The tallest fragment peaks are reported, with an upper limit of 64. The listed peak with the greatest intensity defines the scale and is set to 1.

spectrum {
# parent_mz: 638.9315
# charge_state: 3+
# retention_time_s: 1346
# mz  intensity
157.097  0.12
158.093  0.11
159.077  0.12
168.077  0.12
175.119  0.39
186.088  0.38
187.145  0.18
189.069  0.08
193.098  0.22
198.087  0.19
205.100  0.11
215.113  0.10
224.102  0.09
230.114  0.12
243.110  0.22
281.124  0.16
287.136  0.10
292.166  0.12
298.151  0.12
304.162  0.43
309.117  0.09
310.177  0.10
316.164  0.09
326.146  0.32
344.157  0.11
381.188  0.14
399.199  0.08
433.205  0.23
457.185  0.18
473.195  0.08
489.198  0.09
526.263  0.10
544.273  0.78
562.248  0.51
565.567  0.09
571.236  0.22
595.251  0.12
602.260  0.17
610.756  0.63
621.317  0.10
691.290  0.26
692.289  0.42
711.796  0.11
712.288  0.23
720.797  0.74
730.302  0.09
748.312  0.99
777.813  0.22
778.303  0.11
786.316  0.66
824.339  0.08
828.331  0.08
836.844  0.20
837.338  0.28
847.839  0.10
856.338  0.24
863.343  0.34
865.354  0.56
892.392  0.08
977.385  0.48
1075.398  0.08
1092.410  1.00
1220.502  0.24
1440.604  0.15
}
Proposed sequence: GGAGTMGYKDNDGEEEER
Certainty: 99%
PTMs: none
Formula: C75H115N23O34S
Calculated monoisotopic mass: 1913.7697 Da
Matched intensity: 72%
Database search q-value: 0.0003
Source protein: Protein LIAT1 (LIAT1, Q6ZQX7)
Location: 41-58
Fragment annotation: {"158.093": "a3", "159.077": "internal GT", "168.077": "b3-H2O", "175.119": "y1", "186.088": "b3", "189.069": "internal MG", "215.113": "a4", "230.114": "internal AGT", "243.110": "b4", "287.136": "y2-NH3", "292.166": "internal YK", "304.162": "y2", "316.164": "a5", "326.146": "b5-H2O", "344.157": "b5", "433.205": "y3", "457.185": "b6-H2O", "489.198": "y8(2+)", "562.248": "y4", "610.756": "y10(2+)", "691.290": "y5", "692.289": "y11(2+)", "711.796": "y12-H2O(2+)", "712.288": "y12-NH3(2+)", "720.797": "y12(2+)", "730.302": "y6-H2O", "748.312": "y6", "777.813": "y13-NH3(2+)", "786.316": "y13(2+)", "828.331": "y14-NH3(2+)", "836.844": "y14(2+)", "863.343": "y7", "865.354": "y15(2+)", "977.385": "y8", "1092.410": "y9", "1220.502": "y10"}

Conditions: The sample derives from Homo sapiens. Sample details: strain: HAP1; material: cells; dose: 5 µM; time: 4 hours; extract: diGly (ubiquitin remnant) peptide enrichment. The peptides result from digestion with trypsin. MS2 spectra: HCD, acquired on Q Exactive Plus.